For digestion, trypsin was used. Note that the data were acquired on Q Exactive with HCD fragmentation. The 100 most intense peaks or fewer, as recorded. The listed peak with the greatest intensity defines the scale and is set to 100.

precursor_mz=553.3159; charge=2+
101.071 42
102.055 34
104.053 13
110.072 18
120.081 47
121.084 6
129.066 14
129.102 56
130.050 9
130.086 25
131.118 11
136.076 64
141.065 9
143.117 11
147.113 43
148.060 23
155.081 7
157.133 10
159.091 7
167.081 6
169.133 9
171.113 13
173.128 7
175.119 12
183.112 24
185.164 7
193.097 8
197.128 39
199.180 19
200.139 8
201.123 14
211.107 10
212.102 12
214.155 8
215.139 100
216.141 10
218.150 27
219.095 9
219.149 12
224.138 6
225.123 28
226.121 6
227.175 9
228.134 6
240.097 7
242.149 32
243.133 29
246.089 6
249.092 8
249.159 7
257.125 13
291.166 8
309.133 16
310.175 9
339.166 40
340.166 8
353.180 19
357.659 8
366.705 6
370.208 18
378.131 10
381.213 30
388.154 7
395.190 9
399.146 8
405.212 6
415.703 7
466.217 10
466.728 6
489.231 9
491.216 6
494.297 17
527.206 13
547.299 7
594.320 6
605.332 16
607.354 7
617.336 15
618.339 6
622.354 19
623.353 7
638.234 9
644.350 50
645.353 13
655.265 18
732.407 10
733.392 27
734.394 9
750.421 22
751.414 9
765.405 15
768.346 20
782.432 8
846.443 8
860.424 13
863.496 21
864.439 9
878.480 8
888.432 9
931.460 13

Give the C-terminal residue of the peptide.
Lysine, symbol K.

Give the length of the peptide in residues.
A total of 9 residues.

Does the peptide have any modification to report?
No modification to report.

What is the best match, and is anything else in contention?
  ELLQQLYAK 99%

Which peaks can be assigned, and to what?
101.071 -> imm. Q, 102.055 -> a1, 129.102 -> y1-H2O, 130.086 -> y1-NH3, 136.076 -> imm. Y, 147.113 -> y1, 200.139 -> y2-H2O, 201.123 -> y2-NH3, 215.139 -> a2, 216.141 -> a2 iso1, 218.150 -> y2, 225.123 -> b2-H2O, 243.133 -> b2, 370.208 -> internal-LQQ, 381.213 -> y3, 405.212 -> internal-QLY, 494.297 -> y4, 594.320 -> b5-H2O, 605.332 -> y5-NH3, 622.354 -> y5, 623.353 -> y5 iso1, 733.392 -> y6-NH3, 734.394 -> y6-NH3 iso1, 863.496 -> y7

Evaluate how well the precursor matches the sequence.
That is an error of -0.6 ppm, since the calculated m/z is 553.3162.

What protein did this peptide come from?
Trafficking protein particle complex subunit (Bet5, Q9VA95), residues 95 to 103.

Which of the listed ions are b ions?
b2.